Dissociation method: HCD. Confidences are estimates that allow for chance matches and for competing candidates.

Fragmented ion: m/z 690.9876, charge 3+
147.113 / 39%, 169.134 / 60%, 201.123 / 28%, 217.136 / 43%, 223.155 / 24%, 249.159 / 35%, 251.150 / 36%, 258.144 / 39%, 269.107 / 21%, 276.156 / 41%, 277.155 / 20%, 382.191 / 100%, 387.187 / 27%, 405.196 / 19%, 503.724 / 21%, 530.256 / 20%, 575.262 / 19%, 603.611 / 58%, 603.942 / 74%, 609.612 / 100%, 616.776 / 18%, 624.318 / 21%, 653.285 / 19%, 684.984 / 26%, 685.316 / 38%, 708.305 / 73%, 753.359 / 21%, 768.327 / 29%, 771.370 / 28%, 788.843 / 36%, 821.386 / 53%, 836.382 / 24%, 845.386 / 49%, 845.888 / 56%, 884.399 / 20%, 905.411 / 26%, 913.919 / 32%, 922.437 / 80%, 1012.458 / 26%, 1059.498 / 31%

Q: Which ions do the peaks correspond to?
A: y1 = 147.11, y2 = 276.16, y3 = 405.20, y6 = 708.31, y7 = 821.39, y8 = 922.44, y9 = 1059.50, y9++ = 530.26, y13++ = 788.84, y14++ = 845.39, y15++ = 913.92, y15+++ = 609.61, b3 = 382.19, b5 = 624.32, b6 = 753.36, b7 = 884.40, b8 = 1012.46, b9++ = 575.26, y2-H2O = 258.14, y3-H2O = 387.19, y8-NH3 = 905.41, y14-H2O++ = 836.38, b10-H2O++ = 616.78, a2 = 217.14, prec-H2O+++ = 684.98, prec-NH3+++ = 685.32, IS internal = 201.12, HL-CO internal = 223.16, HL internal = 251.15, MH internal = 269.11, y14++ 13C = 845.89

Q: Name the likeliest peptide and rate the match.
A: LMHLEEMQHTISTDEEK
Estimated probability: 99%